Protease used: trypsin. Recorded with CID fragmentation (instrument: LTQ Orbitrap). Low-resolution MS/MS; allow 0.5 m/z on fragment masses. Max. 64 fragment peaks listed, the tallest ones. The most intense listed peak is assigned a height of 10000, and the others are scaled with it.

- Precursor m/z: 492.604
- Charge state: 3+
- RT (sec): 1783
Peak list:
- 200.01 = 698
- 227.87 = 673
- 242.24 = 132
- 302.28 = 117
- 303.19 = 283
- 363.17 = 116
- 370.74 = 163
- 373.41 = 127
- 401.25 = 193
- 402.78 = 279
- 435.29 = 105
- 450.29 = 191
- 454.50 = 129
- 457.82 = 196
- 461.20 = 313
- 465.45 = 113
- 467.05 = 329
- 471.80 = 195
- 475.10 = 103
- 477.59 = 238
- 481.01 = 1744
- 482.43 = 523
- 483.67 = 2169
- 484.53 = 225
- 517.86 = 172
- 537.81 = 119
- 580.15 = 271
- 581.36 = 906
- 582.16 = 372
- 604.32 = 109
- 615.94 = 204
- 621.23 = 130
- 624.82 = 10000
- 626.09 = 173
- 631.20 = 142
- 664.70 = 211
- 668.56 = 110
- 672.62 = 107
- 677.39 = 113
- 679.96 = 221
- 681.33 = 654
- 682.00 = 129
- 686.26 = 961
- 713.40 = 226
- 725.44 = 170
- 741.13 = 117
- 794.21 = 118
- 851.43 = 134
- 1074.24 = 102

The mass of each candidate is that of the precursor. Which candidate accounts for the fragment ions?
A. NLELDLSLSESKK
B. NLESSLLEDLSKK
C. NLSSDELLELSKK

Best fit: C
Match counts for b and y ions: 3 for A, 4 for B and 9 for C.

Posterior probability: 0.99
What each peak is: 200.01 a2 | 581.36 y10^2+ | 615.94 y11-H2O^2+ | 624.82 y11^2+ | 681.33 y12^2+